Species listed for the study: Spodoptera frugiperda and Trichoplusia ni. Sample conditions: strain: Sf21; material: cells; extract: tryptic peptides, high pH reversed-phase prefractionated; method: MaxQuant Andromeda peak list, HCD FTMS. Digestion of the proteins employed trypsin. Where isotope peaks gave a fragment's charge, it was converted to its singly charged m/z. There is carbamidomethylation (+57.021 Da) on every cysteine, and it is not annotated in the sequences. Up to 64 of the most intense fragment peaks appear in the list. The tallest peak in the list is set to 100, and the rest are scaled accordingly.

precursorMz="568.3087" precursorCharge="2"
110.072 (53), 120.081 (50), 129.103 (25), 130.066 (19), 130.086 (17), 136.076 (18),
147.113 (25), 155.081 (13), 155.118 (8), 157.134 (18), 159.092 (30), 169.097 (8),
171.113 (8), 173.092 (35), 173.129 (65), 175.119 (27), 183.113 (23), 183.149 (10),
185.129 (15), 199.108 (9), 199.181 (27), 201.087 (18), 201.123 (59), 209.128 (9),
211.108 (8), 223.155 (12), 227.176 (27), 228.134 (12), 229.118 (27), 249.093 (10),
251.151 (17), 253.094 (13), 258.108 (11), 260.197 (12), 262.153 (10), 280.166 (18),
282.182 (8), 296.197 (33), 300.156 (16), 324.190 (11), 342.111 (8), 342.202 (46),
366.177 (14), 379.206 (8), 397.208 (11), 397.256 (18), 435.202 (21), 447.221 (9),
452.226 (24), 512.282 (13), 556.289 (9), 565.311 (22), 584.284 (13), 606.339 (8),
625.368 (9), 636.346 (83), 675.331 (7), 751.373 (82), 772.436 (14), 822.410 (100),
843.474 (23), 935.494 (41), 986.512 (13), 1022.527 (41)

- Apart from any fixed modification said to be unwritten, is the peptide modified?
  Yes, this peptide has oxidation to kynurenine on W8.

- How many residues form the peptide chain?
  It contains 10 residues.

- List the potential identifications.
  * LSLADALW[Trp->Kynurenin]SR | 90%

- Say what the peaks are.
  int(LA-28) (157.13), imm. W (159.09), a2 (173.13), y1 (175.12), b2-18 (183.11), int(LA) (185.13), b2 (201.12), int(ADA) (258.11), y2 (262.15), b3-18 (296.20), int(LAD) (300.16), y3-17 (435.20), y3 (452.23), y4 (565.31), y5 (636.35), y6 (751.37), y7 (822.41), y8 (935.49), y9 (1022.53)

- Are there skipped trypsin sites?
  Zero.

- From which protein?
  Bifunctional lysine-specific demethylase and histidyl-hydroxylase (LOC118276147, A0A9R0DEH1, Spodoptera frugiperda), residues 577 to 586; the same sequence is also encoded elsewhere (other genes: 1).

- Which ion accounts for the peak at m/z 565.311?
  The annotation at m/z 565.311 is y4, which stands for the last 4 residues (LWSR), charge 1+.